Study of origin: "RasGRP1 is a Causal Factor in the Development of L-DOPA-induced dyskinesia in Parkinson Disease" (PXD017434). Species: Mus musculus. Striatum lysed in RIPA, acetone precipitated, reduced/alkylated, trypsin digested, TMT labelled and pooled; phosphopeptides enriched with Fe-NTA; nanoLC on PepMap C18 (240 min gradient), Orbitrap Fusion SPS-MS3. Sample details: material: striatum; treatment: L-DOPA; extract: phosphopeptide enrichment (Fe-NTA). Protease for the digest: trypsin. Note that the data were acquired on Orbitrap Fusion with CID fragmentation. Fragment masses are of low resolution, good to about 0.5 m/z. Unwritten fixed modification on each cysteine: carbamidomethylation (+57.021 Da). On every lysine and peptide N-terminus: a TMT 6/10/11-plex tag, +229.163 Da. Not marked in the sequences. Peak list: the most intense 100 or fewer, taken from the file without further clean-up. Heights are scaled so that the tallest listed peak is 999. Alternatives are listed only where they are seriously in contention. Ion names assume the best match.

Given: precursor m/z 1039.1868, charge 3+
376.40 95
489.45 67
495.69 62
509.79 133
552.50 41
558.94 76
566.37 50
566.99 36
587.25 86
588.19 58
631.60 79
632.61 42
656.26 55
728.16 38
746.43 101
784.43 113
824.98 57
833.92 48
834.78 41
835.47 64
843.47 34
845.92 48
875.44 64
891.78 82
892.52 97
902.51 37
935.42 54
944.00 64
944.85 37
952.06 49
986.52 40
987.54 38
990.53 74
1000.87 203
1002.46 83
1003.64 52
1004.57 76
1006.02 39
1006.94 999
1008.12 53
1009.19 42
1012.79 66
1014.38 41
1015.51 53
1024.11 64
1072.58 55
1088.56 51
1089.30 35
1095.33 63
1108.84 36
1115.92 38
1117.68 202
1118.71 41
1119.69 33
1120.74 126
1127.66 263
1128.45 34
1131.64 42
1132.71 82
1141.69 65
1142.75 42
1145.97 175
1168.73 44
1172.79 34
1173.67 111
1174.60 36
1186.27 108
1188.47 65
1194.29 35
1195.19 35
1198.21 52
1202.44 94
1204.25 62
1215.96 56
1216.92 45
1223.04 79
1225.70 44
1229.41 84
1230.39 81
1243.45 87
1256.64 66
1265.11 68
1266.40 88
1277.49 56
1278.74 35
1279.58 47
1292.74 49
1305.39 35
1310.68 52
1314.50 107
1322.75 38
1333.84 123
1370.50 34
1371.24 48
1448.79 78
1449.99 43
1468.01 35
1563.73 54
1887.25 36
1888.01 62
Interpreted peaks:
y1 +K	376.40
y2 +L	489.45
y4 +AA	631.60
y5 +D	746.43
y6 +E	875.44
y7 +E	1004.57
y8 +L	1117.68
y10 +TD	1333.84
y11 +D	1448.79
y12 +D	1563.73
y15++ +PLI	944.00
y16++ +I	1000.87
y21++	1322.75
b3 +IED	587.25
b13++	891.78
b19++	1243.45
b20++ +A	1278.74
b21++ +A	1314.50
b5-H3PO4	784.43
b7-H3PO4++	509.79
b8-H3PO4	1131.64
b8-H3PO4++	566.37
b11-H3PO4++	728.16
b19-H3PO4++	1194.29
b8 or b20-H3PO4++	1229.41
precursor-H3PO4+++	1006.94
y4 isotope	632.61
y8 isotope	1118.71
Sequences that fit:
* IEDS(+79.97)QPHIPLIDDTDLEEDAALK 99%
PTMs: phosphorylation on S4; Monoisotopic mass: 3114.5416 Da; Error: -1.0 ppm; Precursor neutral mass: 3114.539 Da